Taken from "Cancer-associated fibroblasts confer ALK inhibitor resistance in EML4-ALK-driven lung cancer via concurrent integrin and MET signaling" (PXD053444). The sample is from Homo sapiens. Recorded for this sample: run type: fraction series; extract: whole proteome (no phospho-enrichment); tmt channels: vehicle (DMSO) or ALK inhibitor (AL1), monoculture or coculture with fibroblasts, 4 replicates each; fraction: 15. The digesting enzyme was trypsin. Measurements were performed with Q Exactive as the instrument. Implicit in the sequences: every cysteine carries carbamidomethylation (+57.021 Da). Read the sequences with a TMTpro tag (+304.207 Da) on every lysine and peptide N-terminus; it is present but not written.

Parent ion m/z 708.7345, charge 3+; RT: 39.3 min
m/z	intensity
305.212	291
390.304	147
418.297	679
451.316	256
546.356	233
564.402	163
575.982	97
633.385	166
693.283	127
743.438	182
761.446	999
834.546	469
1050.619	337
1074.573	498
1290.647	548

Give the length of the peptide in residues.
14 residues long.

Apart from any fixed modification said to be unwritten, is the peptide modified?
No, none.

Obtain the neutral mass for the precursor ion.
With 1.00728 as the proton mass, (m/z − 1.00728) × 3 = 2123.182 Da.

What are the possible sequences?
1) LQSQPTDTDGGRLK: 0.99

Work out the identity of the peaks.
whole tag (305.212) | a1 (390.304) | b1 (418.297) | y1 (451.316) | b2 (546.356) | y2 (564.402) | b3 (633.385) | b4-H2O (743.438) | b4 (761.446) | y5 (834.546) | y7 (1050.619) | b7 (1074.573) | b9 (1290.647)

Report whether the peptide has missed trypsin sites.
1 found, after R12.

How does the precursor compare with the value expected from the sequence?
The error is -0.7 ppm relative to the theoretical m/z of 708.7350.